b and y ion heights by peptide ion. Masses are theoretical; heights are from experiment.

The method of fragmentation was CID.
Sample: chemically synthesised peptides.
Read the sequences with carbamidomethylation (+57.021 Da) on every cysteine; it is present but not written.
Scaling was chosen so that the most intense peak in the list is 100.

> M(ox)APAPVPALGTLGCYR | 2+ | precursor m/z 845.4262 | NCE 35
316.1326;2 b3,
338.1823;1 y2,
387.1697;9 b4,
470.2395;1 y8^2,
484.2224;1 b5,
498.2129;1 y3,
554.2844;5 y10^2,
555.2344;7 y4,
583.2908;29 b6,
652.3450;11 y12^2,
668.3185;3 y5,
680.3436;1 b7,
687.8635;2 y13^2,
736.3900;100 y14^2,
751.3807;17 b8,
769.3661;4 y6,
771.9085;3 y15^2,
826.3876;11 y7,
864.4648;12 b9,
921.4863;1 b10,
939.4717;6 y8,
1010.5088;2 y9,
1022.5339;16 b11,
1107.5615;67 y10,
1135.6180;2 b12,
1192.6394;1 b13,
1206.6300;1 y11,
1303.6827;27 y12,
1352.6702;1 b14,
1374.7198;2 y13,
1471.7726;5 y14,
1515.7334;1 b15,
1542.8097;1 y15

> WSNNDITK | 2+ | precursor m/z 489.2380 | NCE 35
147.1128;10 y1,
248.1605;51 y2,
274.1186;20 b2,
295.6609;1 y5^2,
361.2445;21 y3,
388.1616;1 b3,
396.1983;1 y7^2,
476.2715;8 y4,
502.2045;1 b4,
590.3144;16 y5,
617.2314;9 b5,
704.3574;100 y6,
730.3155;4 b6,
791.3893;63 y7,
831.3632;7 b7

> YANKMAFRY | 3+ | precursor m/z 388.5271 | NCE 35
182.0812;20 y1,
235.1077;19 b2,
239.1264;6 b4^2,
243.1290;8 y3^2,
278.6476;6 y4^2,
304.6467;4 b5^2,
338.1823;6 y2,
340.1653;9 b6^2,
344.1678;8 y5^2,
349.1506;2 b3,
408.2153;5 y6^2,
413.6995;1 b7^2,
465.2367;90 y7^2,
477.2456;24 b4,
485.2507;33 y3,
491.7500;100 b8^2,
500.7553;95 y8^2,
556.2878;36 y4,
608.2861;3 b5,
679.3232;2 b6,
687.3283;9 y5,
815.4233;1 y6

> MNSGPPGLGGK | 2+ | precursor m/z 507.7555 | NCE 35
147.1128;1 y1,
204.1343;1 y2,
246.0907;39 b2,
261.1557;8 y3,
313.1870;2 y7^2,
333.1227;12 b3,
341.6978;1 y8^2,
374.2398;2 y4,
385.2138;3 y9^2,
390.1442;8 b4,
431.2613;5 y5,
442.2352;13 y10^2,
487.1969;1 b5,
528.3140;7 y6,
584.2497;1 b6,
625.3668;52 y7,
641.2712;1 b7,
682.3882;37 y8,
754.3552;4 b8,
769.4203;100 y9,
811.3767;2 b9,
868.3982;1 b10,
883.4632;17 y10

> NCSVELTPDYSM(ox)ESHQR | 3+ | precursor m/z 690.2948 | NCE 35
264.1379;1 y4^2,
275.0808;20 b2,
303.1775;1 y2,
362.1129;3 b3,
402.1769;1 y6^2,
440.2365;1 y3,
461.1813;3 b4,
527.2245;3 y8^2,
527.2685;3 y4,
584.7380;1 y9^2,
590.2239;23 b5,
633.2644;19 y10^2,
656.3110;3 y5,
683.7883;16 y11^2,
703.3079;3 b6,
740.3303;21 y12^2,
803.3464;1 y6,
804.8516;65 y13^2,
854.3858;41 y14^2,
883.8535;1 b15^2,
890.3785;1 y7,
897.9018;100 y15^2,
901.4084;1 b8,
977.9171;2 y16^2,
1016.4354;1 b9,
1053.4418;1 y8,
1168.4688;1 y9,
1179.4987;1 b10,
1265.5215;2 y10,
1266.5306;1 b11,
1366.5692;1 y11

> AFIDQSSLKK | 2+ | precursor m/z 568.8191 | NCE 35
219.1128;40 b2,
275.2078;6 y2,
332.1969;11 b3,
345.7109;6 y6^2,
388.2918;6 y3,
403.2243;5 y7^2,
447.2238;42 b4,
459.7664;90 y8^2,
475.3239;22 y4,
495.7664;4 b9^2,
533.3006;27 y9^2,
562.3559;22 y5,
575.2824;2 b5,
662.3144;6 b6,
690.4145;100 y6,
749.3464;4 b7,
805.4414;81 y7,
862.4305;13 b8,
918.5255;63 y8,
990.5255;10 b9,
1065.5939;1 y9